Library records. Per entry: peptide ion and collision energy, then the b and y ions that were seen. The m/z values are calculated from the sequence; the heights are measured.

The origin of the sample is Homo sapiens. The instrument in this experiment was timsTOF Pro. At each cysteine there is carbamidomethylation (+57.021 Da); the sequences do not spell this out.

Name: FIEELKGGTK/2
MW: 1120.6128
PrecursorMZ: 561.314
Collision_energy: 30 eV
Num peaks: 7
362.2034 100 y4
490.2984 27 y5
603.3824 66 y6
632.3290 12 b5
732.4250 54 y7
861.4677 80 y8
974.5517 64 y9

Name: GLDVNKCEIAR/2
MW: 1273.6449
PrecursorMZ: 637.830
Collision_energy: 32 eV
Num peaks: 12
286.1397 35 b3
359.2401 48 y3
385.2082 100 b4
488.2827 15 y4
499.2511 32 b5
627.3461 37 b6
648.3134 67 y5
776.4083 63 y6
890.4512 76 y7
916.4193 60 b8
989.5197 80 y8
1104.5466 12 y9

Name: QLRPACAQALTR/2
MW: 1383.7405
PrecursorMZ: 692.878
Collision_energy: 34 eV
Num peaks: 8
398.2510 100 b3
566.3409 54 b5
726.3716 68 b6
819.4141 92 y7
987.5040 72 y9
996.5043 13 b9
1109.5884 35 b10
1210.6361 58 b11

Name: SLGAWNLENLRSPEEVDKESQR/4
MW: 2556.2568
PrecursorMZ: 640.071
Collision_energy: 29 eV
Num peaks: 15
258.1448 31 b3
329.1819 49 b4
390.2096 45 y3
495.7462 27 y8^2+
519.2521 59 y4
608.7938 37 y10^2+
647.3471 28 y5
762.3741 19 y6
843.9239 54 y14^2+
861.4424 9 y7
908.4452 100 y15^2+
964.9872 28 y16^2+
990.4850 25 y8
1022.0087 44 y17^2+
1115.0483 39 y18^2+

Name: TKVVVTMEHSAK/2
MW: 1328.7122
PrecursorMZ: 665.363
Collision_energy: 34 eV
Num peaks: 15
230.1499 65 b2
305.1819 35 y3
329.2183 74 b3
428.2867 35 b4
442.2408 32 y4
527.3552 44 b5
571.2834 12 y5
702.3239 46 y6
803.3716 51 y7
902.4400 34 y8
1001.5084 100 y9
1025.5448 27 b9
1100.5769 23 y10
1112.5769 50 b10
1183.6140 12 b11

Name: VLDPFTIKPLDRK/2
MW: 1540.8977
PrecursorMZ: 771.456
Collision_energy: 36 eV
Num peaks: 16
303.2139 11 y2
328.1867 73 b3
425.2395 26 b4
572.3079 30 b5
628.3777 90 y5
673.3555 30 b6
756.4727 100 y6
786.4396 59 b7
869.5567 26 y7
914.5346 54 b8
970.6044 11 y8
1011.5873 51 b9
1117.6729 33 y9
1214.7256 11 y10
1239.6984 52 b11
1329.7526 32 y11

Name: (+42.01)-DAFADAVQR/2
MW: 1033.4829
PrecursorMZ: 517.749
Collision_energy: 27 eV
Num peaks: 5
303.1775 100 y2
376.1503 49 b3
588.3100 56 y5
659.3471 25 y6
732.3199 9 b7

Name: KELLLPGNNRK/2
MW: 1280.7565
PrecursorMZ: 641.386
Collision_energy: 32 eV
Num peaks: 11
258.1448 29 b2
303.2139 20 y2
371.2289 12 b3
484.3130 22 b4
588.3212 16 y5
597.3970 24 b5
685.3740 100 y6
694.4498 14 b6
798.4581 37 y7
911.5421 22 y8
1153.6688 13 y10

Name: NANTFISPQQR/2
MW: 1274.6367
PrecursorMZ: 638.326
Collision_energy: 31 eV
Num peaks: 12
186.0873 30 b2
401.1779 37 b4
431.2361 31 y3
528.2889 77 y4
548.2463 33 b5
615.3209 100 y5
661.3304 59 b6
728.4050 75 y6
875.4734 7 y7
976.5211 54 y8
1090.5640 16 y9
1101.5323 28 b10

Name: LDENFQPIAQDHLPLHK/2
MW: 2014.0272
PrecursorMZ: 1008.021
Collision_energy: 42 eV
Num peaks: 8
494.3085 100 y4
607.3926 75 y5
619.2722 84 b5
747.3308 66 b6
957.4677 52 b8
1058.5741 66 y9
1268.7109 34 y11
1408.6492 17 b12

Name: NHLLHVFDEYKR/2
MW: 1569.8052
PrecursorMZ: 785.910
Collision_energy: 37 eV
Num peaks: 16
252.1091 88 b2
365.1932 100 b3
466.2773 68 y3
478.2773 48 b4
595.3198 100 y4
615.3362 65 b5
710.3468 26 y5
714.4045 51 b6
857.4152 29 y6
861.4730 33 b7
956.4836 26 y7
976.4999 13 b8
1093.5425 70 y8
1206.6266 64 y9
1319.7107 74 y10
1396.7008 64 b11